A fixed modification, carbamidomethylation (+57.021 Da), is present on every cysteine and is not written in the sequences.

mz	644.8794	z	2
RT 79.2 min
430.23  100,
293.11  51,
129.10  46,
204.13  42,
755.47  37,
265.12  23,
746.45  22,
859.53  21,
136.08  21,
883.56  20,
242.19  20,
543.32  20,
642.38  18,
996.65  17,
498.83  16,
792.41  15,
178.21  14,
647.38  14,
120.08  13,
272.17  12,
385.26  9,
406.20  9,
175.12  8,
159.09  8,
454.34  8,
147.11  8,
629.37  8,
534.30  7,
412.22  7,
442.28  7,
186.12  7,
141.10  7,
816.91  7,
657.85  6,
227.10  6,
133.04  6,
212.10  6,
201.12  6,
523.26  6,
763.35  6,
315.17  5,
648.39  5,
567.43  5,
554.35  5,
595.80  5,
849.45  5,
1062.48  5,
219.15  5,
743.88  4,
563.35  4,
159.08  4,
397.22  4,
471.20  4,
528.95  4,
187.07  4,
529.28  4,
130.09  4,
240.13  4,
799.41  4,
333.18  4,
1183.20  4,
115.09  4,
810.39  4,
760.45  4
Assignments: y1-H2O at 129.10, y1-NH3 at 130.09, Y immonium at 136.08, y1 at 147.11, internal-EG-CO at 159.08, y2-H2O at 186.12, internal-EG at 187.07, y2 at 204.13, internal-PE at 227.10, internal-LK at 242.19, a2 at 265.12, b2 at 293.11, y3-H2O at 315.17, y3 at 333.18, b3 at 406.20, y4-H2O at 412.22, y4 at 430.23, y8^2 at 442.28, internal-LKLV at 454.34, y9^2 at 498.83, b4 at 534.30, y5 at 543.32, y10^2 at 563.35, b5-H2O at 629.37, y6 at 642.38, b5 at 647.38, b6 at 746.45, y7 at 755.47, b7 at 859.53, y8 at 883.56, y9 at 996.65
Peptide: YELKLVIPEGK
Match confidence: confident
Chemical formula: C61H101N13O17
Explained intensity: 74%
Bonds covered: 10 of 10
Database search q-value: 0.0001
Measured neutral mass: 1287.744 Da

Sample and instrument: The specimen is from Macaca mulatta. The sample: material: depleted plasma; health: cortical injury of primary motor cortex; time: 14 days after injury (before second infusion). Digestion: trypsin. The instrument was Orbitrap Fusion Lumos, and the fragmentation method was HCD.